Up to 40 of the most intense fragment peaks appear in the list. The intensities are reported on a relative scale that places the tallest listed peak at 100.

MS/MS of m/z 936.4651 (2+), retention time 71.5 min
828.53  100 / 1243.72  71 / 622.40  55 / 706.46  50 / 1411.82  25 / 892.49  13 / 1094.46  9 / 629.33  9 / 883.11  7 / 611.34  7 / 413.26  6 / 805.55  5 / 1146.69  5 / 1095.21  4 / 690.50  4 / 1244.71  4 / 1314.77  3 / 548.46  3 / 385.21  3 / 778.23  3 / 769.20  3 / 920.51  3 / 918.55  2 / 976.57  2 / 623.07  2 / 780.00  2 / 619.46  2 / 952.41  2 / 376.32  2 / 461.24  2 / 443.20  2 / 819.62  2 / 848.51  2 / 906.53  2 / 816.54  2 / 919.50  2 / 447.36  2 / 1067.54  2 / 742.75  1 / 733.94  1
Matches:
#1 SEPFPAPPEDDAATAK(tmt) - 99%
PTMs: a TMT 6/10/11-plex tag on K16
Molecular formula: C80[13C]4H127N18[15N]O29
Calculated mass: 1870.9152 Da
Precursor error: +0.3 ppm
Backbone bonds with an ion: 14 of 15
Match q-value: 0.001
From protein: Katanin p80 WD40 repeat-containing subunit B1 (KATNB1, Q9BVA0)
Taxon: Homo sapiens
Measured neutral mass: 1870.916 Da
Peak identities:
| m/z | ion |
|---|---|
| 376.32 | y1 |
| 447.36 | y2 |
| 548.46 | y3 |
| 619.46 | y4 |
| 690.50 | y5 |
| 920.51 | y7 |
| 1146.69 | y9 |
| 1243.72 | y10 |
| 622.40 | y10++ |
| 1314.77 | y11 |
| 1411.82 | y12 |
| 706.46 | y12++ |
| 780.00 | y13++ |
| 828.53 | y14++ |
| 892.49 | y15++ |
| 461.24 | b4 |
| 629.33 | b6 |
| 1067.54 | b10 |
| 611.34 | b6-H2O |
| 1244.71 | y10 iso1 |

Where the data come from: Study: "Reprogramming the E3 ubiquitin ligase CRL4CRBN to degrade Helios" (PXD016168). Sample: Homo sapiens. The sample: run type: fraction series; strain: Jurkat; material: cells; health: T-cell acute lymphoblastic leukemia cell line; time: 4 hours; tmt channels: vehicle (DMSO) x3, ALV1 1 µM, ALV2 1 µM; fraction: 21. The proteins were cleaved with trypsin. The measurements used Orbitrap Fusion Lumos as the mass spectrometer and CID for fragmentation. Fragment tolerance: 0.5 m/z.